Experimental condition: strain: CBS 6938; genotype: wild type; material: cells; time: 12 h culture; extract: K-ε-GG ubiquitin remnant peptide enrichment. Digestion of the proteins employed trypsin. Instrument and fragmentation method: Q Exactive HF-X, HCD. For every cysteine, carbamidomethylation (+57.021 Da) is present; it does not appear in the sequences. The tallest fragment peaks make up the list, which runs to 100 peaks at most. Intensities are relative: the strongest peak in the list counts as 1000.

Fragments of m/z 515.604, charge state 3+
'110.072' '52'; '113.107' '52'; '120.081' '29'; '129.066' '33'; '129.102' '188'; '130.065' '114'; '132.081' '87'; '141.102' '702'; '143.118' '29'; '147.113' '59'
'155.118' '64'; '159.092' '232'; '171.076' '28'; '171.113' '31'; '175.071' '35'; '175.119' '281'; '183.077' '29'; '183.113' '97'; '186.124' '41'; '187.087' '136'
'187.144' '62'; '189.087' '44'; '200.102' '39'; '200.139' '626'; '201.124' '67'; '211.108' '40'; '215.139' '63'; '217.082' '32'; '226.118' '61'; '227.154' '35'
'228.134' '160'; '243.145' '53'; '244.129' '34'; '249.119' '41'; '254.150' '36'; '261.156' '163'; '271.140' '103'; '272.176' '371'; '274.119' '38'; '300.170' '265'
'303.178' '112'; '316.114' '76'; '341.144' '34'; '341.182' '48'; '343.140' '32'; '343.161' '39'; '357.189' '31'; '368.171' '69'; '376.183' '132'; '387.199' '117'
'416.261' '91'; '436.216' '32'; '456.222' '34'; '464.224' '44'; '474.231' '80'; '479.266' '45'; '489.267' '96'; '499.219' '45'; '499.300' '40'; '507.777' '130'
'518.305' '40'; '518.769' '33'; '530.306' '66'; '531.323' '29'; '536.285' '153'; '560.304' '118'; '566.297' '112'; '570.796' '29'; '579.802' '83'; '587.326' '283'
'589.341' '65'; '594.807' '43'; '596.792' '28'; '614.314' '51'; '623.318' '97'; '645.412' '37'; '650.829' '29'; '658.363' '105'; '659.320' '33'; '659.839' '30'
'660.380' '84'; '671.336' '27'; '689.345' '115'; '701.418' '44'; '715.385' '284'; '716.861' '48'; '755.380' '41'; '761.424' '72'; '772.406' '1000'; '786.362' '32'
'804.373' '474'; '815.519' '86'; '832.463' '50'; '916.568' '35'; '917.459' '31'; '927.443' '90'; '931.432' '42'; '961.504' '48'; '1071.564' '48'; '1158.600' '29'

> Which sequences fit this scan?
IWSSGK[GG]GGAGNIQR 0.99

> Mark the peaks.
772.406 y8, 272.176 a2, 715.385 y7, 587.326 y5, 175.119 y1, 300.170 b2, 159.092 W immonium, 536.285 y10(2+), 507.777 y9(2+), 387.199 b3, 303.178 y2, 658.363 y6, 623.318 y12(2+), 416.261 y3, 579.802 y11(2+), 474.231 b4, 530.306 y4, 614.314 y12-H2O(2+), 1071.564 y10, 755.380 b6-H2O, 456.222 b4-H2O, 357.189 internal GK[GG]G, 570.796 y11-H2O(2+), 1158.600 y11

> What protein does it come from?
Uncharacterized protein (A0A0F7SU67), residues 194 to 207.

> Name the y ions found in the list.
y1, y2, y3, y4, y5, y6, y7, y8, y9, y10, y11 and y12.